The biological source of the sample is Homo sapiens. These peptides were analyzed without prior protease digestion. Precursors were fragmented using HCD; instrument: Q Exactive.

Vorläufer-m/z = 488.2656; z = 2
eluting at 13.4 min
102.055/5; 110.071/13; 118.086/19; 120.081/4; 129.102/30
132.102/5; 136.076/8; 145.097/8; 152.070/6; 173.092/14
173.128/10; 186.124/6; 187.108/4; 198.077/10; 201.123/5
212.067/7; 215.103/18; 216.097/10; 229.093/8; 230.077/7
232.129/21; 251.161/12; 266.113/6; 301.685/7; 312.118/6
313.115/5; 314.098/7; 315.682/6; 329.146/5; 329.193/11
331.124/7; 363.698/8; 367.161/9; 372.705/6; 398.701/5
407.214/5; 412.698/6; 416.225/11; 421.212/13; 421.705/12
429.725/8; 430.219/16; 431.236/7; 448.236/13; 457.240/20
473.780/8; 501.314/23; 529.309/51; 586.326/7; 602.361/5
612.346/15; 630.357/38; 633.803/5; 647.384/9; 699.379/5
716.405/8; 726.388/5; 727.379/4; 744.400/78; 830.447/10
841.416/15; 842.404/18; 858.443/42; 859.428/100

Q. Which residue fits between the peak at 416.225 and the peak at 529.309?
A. Gap of 113.084 observed, consistent with residue mass 113.084 for leucine or isoleucine (L/I).

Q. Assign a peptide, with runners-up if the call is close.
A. ATRSITNNV
Estimated confidence: 99%

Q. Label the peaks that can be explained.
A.
* 118.09 = y1
* 145.10 = a2
* 173.09 = b2
* 173.13 = internal SI-CO
* 201.12 = internal SI
* 215.10 = y2-NH3
* 216.10 = internal TN
* 229.09 = internal NN
* 232.13 = y2
* 315.68 = b6++
* 329.15 = y3-NH3
* 329.19 = b3
* 363.70 = b7-H2O++
* 372.71 = b7++
* 416.23 = b4
* 421.21 = b8-NH3++
* 429.73 = b8++
* 501.31 = a5
* 529.31 = b5
* 602.36 = a6
* 612.35 = b6-H2O
* 630.36 = b6
* 716.41 = a7
* 726.39 = b7-H2O
* 727.38 = b7-NH3
* 744.40 = b7
* 830.45 = a8
* 841.42 = b8-NH3
* 858.44 = b8